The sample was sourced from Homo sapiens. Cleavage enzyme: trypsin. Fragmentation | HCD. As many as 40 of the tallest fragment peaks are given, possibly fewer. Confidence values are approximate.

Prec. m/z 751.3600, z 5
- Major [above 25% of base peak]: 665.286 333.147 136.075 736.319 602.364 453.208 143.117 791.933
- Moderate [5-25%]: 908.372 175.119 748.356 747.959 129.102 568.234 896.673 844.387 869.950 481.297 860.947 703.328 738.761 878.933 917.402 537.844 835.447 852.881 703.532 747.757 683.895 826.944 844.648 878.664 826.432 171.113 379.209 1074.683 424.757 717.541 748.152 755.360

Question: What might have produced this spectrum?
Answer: GLAHSIRLLLEYTDSSYEEKKYTM(+15.99)GDAPDYDR (prob. 0.99)

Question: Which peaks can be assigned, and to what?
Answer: 665.286: y5+, 333.147: y5++, 136.075: imm(Y), 736.319: y6+, 602.364: b11++, 453.208: y3+, 143.117: a2+, 791.933: b14++, 908.372: y8+, 175.119: y1+, 748.356: parent-NH3^5 M+2, 747.959: parent-NH3^5, 568.234: y4+, 869.950: b16-H2O++, 481.297: b9++, 917.402: y15++, 537.844: b10++, 835.447: b15++, 852.881: y14++, 747.757: parent-H2O^5, 683.895: b12++, 171.113: b2+, 379.209: b4+, 1074.683: b10+, 424.757: b8++, 748.152: parent-NH3^5 M+1

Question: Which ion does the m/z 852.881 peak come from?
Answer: That peak, m/z 852.881, is y14++: the last 14 residues (EKKYTMGDAPDYDR), charge 2+.

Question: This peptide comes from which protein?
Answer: Glutathione S-transferase Mu 2 (GSTM2, P28161), residues 12 to 43.

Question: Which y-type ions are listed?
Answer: y1, y3, y4, y5, y6, y8, y14 and y15.